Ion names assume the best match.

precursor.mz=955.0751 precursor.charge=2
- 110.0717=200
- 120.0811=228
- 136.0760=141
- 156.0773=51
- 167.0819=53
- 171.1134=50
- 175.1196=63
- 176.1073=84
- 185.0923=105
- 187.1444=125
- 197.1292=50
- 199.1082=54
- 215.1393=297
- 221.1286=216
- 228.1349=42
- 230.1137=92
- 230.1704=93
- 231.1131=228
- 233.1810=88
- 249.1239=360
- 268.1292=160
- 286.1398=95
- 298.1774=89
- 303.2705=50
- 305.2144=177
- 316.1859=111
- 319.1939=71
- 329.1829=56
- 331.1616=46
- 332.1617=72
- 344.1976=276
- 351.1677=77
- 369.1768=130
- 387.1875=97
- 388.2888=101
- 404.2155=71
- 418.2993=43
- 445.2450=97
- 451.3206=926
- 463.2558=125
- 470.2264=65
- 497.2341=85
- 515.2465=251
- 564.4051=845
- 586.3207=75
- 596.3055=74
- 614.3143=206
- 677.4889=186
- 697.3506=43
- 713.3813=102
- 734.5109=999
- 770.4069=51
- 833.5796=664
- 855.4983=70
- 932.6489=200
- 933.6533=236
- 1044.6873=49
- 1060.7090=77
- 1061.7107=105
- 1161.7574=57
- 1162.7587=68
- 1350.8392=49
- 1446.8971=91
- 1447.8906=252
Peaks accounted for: y1 +K[TMTpro] = 451.3206; y2 +L = 564.4051; y3 +I = 677.4889; y4 +G = 734.5109; y5 +V = 833.5796; y6 +V = 932.6489; y7 +Q = 1060.7090; y8 +T = 1161.7574; y11 +PST = 1446.8971; b2 +FT = 249.1239; b4 +IT = 463.2558; b2-H2O = 231.1131; b3-H2O = 344.1976; b4-H2O = 445.2450; a2 = 221.1286; internal PS-H2O = 167.0819; internal GI = 171.1134; internal PS = 185.0923; internal TI-CO = 187.1444; internal TI-H2O = 197.1292; internal TP = 199.1082; internal TI = 215.1393; internal QV = 228.1349; internal TQ = 230.1137; internal TPS-H2O = 268.1292; internal TPS = 286.1398; internal TIT-H2O = 298.1774; internal TIT = 316.1859; internal TQV = 329.1829; internal TTQ = 331.1616; internal TPST = 387.1875; internal PSTTQ = 515.2465; internal PSTTQV = 614.3143; F immonium = 120.0811; tag ion = 305.2144; y6 M+1 = 933.6533; y8 M+1 = 1162.7587
Best candidate: FTITPSTTQVVGILK[TMTpro] - confident
Modified residues: a TMTpro tag on K15
Elemental formula: C82[13C]7H150N18[15N]2O25
Theoretical neutral mass: 1908.1257 Da
Precursor error: +5.2 ppm
Explained intensity: 77%
Bonds covered: 10 of 14
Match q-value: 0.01

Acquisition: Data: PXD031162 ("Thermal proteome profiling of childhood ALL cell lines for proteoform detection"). Origin (species): Homo sapiens. Sample conditions: material: cells; health: childhood B cell precursor acute lymphoblastic leukemia; extract: soluble protein after heat treatment; fraction: 55. Protein cleavage by trypsin. MS2 spectra: HCD, acquired on Q Exactive HF.